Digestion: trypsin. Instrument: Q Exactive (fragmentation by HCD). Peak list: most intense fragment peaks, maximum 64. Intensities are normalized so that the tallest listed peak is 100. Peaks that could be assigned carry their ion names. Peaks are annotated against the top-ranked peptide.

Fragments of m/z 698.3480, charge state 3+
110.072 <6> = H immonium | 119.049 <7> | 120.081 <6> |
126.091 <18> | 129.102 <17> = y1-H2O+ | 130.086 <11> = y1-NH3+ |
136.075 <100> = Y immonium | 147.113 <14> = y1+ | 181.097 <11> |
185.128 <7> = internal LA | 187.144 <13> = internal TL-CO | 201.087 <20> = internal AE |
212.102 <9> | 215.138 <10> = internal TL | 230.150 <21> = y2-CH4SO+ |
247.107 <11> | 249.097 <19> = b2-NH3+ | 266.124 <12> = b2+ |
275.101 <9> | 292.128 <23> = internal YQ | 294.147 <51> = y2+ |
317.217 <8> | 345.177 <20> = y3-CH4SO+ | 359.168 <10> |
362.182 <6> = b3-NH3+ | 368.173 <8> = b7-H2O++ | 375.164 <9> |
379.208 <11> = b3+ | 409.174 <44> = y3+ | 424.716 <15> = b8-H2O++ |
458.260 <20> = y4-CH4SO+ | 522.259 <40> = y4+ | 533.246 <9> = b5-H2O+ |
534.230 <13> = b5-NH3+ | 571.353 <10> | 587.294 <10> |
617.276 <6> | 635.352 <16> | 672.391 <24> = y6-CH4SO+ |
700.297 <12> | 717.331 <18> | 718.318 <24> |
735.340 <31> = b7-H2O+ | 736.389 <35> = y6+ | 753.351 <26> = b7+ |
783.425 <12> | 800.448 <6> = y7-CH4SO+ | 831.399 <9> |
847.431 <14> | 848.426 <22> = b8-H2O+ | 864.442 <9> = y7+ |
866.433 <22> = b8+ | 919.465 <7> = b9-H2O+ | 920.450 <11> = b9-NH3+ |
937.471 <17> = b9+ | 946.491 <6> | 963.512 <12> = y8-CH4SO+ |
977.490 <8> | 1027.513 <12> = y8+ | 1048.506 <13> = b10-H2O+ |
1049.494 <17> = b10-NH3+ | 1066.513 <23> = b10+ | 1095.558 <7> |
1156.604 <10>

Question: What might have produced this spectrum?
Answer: QHIGDTTLAEYQTIIDM(+15.99)K
How sure: high, 99%
Close rivals: none

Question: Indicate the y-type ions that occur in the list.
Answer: y1, y2, y3, y4, y6, y7 and y8.

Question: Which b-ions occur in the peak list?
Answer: b2, b3, b7, b8, b9 and b10.